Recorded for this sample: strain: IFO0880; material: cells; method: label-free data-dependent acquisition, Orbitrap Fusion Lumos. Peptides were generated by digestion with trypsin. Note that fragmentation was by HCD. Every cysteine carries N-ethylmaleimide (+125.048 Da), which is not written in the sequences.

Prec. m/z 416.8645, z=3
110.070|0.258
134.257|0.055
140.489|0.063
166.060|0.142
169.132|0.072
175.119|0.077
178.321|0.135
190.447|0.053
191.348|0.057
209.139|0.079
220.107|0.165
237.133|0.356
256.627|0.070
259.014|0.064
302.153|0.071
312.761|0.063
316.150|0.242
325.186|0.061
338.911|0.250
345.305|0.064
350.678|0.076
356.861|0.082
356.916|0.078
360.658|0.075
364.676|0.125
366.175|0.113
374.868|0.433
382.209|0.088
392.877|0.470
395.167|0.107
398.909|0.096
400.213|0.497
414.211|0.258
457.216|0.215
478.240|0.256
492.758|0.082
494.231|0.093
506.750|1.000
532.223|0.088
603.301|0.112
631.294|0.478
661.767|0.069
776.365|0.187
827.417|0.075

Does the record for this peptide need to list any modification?
No, nothing to report.

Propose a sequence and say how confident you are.
VHEGAHPVQGMS (0.99)

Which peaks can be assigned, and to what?
237.133 = b2, 366.175 = b3, 494.231 = b5, 631.294 = b6, 316.150 = b6^2+, 364.676 = b7^2+, 827.417 = b8, 414.211 = b8^2+, 478.240 = b9^2+, 506.750 = b10^2+, 209.139 = a2, 603.301 = a6, 325.186 = internal-PVQ, 382.209 = internal-PVQG, 395.167 = internal-HEGA, 110.070 = immonium H